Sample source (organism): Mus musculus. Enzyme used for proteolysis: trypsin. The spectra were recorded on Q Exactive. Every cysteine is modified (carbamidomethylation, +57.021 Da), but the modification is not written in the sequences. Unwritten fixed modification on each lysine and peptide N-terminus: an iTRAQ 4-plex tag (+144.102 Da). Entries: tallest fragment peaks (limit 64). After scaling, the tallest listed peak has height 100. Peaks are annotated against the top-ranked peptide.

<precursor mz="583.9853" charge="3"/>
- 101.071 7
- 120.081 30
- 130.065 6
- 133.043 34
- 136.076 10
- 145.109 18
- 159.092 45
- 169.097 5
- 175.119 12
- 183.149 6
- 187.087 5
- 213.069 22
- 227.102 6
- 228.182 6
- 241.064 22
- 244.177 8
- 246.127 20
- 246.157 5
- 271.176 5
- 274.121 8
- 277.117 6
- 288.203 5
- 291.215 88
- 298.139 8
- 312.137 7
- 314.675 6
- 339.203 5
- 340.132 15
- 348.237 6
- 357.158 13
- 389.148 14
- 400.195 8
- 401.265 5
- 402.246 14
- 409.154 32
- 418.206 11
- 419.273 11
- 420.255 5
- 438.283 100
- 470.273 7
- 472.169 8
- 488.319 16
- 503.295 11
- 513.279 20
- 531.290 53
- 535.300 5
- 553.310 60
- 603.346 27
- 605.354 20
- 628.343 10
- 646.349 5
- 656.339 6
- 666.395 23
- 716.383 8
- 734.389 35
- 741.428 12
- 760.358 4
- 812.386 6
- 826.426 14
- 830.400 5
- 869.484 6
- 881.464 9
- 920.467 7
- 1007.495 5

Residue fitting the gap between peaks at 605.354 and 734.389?
Between the peaks lies a gap of 129.035, matching glutamate (E), for which the residue mass is 129.043.

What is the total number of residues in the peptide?
It has 12 residues.

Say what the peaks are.
291.22 [y1 +K], 419.27 [y2 +Q], 605.35 [y3 +W], 734.39 [y4 +E], 881.46 [y5 +F], 418.21 [b3 +EGS], 531.29 [b4 +L], 628.34 [b5 +P], 741.43 [b6 +L], 869.48 [b7 +Q], 401.27 [y2-18], 402.25 [y2-17], 716.38 [y4-18], 400.20 [b3-18], 513.28 [b4-18], 246.16 [a1], 503.30 [a4], 339.20 [int. PLQ], 101.07 [immonium Q], 120.08 [immonium F], 159.09 [immonium W], 145.11 [cleaved tag]

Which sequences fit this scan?
EGSLPLQFEWQK
Probability: 99%
Other candidates: none in contention